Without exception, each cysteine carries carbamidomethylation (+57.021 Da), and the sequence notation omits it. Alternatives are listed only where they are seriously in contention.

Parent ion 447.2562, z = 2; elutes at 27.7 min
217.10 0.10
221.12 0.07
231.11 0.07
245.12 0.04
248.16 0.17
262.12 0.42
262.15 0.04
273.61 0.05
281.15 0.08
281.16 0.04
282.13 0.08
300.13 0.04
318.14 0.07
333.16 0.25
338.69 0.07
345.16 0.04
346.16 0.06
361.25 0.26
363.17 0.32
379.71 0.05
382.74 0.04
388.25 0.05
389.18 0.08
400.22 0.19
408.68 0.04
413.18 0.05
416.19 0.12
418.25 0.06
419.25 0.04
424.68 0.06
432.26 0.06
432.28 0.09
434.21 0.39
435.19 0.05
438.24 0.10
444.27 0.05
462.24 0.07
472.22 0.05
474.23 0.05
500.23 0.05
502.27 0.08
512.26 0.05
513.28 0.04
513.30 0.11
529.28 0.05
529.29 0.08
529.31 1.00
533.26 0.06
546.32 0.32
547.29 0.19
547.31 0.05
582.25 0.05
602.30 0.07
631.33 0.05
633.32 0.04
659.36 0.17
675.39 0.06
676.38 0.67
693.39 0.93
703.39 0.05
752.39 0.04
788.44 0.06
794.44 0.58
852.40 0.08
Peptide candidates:
  VTFNAITK	0.99
Mods: none
Chemical formula: C41H68N10O12
Theoretical neutral mass: 892.5018 Da
Precursor mass error: -4.4 ppm
Intensity explained: 37%
Backbone bonds with an ion: 6 of 7
Organism: Caulobacter vibrioides
Neutral mass: 892.498 Da
Order not shown by the fragments: T7-K8
Peak identities: 248.16 -> y2, 333.16 -> internal FNA, 361.25 -> y3, 400.22 -> internal NAIT, 432.28 -> y4, 434.21 -> internal TFNA, 462.24 -> b4, 546.32 -> y5, 693.39 -> y6, 794.44 -> y7
Likely interfering peptide: SQFPGLSR [z=2] - 262.15 -> y2, 363.17 -> b3, 432.26 -> y4, 529.31 -> y5, 676.38 -> y6

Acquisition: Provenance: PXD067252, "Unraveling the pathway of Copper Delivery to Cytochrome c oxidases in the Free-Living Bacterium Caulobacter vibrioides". Sample: Caulobacter vibrioides NA1000. Recorded for this sample: strain: NA1000; material: whole cells. enzyme=trypsin. Data were collected on timsTOF Pro.